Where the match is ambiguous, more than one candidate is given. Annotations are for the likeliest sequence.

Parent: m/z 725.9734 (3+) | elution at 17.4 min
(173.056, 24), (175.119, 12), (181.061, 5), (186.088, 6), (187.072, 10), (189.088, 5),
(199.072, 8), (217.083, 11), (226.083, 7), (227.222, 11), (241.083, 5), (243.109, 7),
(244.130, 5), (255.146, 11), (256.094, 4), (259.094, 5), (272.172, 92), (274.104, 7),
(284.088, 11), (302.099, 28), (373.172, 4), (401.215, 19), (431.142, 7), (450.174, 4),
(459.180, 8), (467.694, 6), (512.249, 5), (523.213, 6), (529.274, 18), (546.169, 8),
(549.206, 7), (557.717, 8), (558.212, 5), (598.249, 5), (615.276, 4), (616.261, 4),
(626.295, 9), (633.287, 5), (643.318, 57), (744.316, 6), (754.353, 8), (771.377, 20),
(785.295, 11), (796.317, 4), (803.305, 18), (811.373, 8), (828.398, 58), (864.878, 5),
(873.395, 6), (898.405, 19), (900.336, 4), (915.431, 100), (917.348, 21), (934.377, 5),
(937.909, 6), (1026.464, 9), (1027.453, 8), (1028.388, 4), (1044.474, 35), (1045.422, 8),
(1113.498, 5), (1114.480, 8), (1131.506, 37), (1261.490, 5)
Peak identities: b2 at 173.056 | y1 at 175.119 | GQ internal at 186.088 | GE internal at 187.072 | SE-CO internal at 189.088 | SE-H2O internal at 199.072 | SE internal at 217.083 | EE-H2O internal at 241.083 | NQ internal at 243.109 | DK internal at 244.130 | y2-NH3 at 255.146 | EE internal at 259.094 | y2 at 272.172 | a3 at 274.104 | b3-H2O at 284.088 | b3 at 302.099 | EDK internal at 373.172 | y3 at 401.215 | b4 at 431.142 | b8-H2O++ at 450.174 | b8++ at 459.180 | y4-NH3 at 512.249 | b9++ at 523.213 | y4 at 529.274 | b5 at 546.169 | b10-H2O++ at 557.717 | b10-NH3++ at 558.212 | y5-NH3 at 626.295 | y5 at 643.318 | y6-NH3 at 754.353 | y6 at 771.377 | b7-H2O at 785.295 | b7 at 803.305 | y7-NH3 at 811.373 | y7 at 828.398 | y15-NH3++ at 864.878 | y15++ at 873.395 | y8-NH3 at 898.405 | y8 at 915.431 | b8 at 917.348 | y16++ at 937.909 | y9-H2O at 1026.464 | y9-NH3 at 1027.453 | b9-NH3 at 1028.388 | y9 at 1044.474 | y10-H2O at 1113.498 | y10-NH3 at 1114.480 | y10 at 1131.506 | b11 at 1261.490
Assignment: DGEEDKENQSESGQNQEPR, 99%
Mods: none; Elemental formula: C83H130N28O41; Theoretical neutral mass: 2174.8948 Da; Mass error: +1.6 ppm; Share of listed intensity explained: 90%; Protein: Y-box-binding protein 1 (ybx1, B5DE31); Measured neutral mass: 2174.898 Da; Residues whose order the peaks leave open: D1-G2, K6-E7

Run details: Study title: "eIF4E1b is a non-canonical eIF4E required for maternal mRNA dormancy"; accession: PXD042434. The material is from Danio rerio. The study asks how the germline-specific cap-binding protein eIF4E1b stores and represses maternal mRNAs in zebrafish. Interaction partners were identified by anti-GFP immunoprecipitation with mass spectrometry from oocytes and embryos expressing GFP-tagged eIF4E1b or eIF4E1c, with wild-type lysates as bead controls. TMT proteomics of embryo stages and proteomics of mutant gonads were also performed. Proteolysis was carried out with trypsin. Fragmentation used: HCD.